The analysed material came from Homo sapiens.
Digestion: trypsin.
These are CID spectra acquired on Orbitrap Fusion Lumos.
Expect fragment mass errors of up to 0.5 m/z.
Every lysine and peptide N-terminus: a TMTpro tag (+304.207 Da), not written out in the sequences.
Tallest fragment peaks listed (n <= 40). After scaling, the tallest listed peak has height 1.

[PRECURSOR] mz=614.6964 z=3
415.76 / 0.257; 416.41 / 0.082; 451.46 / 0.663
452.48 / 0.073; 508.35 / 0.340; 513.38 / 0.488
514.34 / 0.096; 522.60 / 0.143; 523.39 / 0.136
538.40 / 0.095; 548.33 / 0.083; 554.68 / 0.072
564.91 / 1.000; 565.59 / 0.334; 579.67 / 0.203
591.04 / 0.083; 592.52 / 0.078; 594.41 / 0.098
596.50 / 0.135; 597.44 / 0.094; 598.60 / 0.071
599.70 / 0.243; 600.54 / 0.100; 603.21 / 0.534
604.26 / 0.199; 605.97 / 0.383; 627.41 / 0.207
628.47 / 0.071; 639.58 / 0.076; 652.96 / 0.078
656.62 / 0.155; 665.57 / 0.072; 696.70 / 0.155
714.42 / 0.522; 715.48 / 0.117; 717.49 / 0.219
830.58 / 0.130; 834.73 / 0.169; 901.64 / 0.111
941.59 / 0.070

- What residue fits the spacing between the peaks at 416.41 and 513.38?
  The peaks are 96.97 apart, matching proline (P) with residue mass 97.05.

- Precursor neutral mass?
  A neutral mass of 1841.067 Da follows from (m/z − 1.00728) × 3.

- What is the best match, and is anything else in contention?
  LGEILANLSNPQLR
Certainty: very strong, 99%
Not ruled out: none

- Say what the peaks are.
  416.41 = y3, 451.46 = b6^2, 508.35 = b7^2, 513.38 = y4, 514.34 = y4 iso1, 564.91 = b8^2, 627.41 = y5, 628.47 = y5 iso1, 656.62 = b10-H2O^2, 665.57 = b10^2, 714.42 = y6, 715.48 = y6 iso1, 717.49 = b4, 830.58 = b5, 834.73 = b13^2, 901.64 = b6, 941.59 = y8

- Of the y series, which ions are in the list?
  y3, y4, y5, y6 and y8.

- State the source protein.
  Mediator of RNA polymerase II transcription subunit 24 (MED24, O75448), residues 199 to 212.

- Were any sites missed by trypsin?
  Missed cleavages: none.

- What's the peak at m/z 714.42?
  At m/z 714.42: y6, corresponding to the last 6 residues (SNPQLR), charge 1+.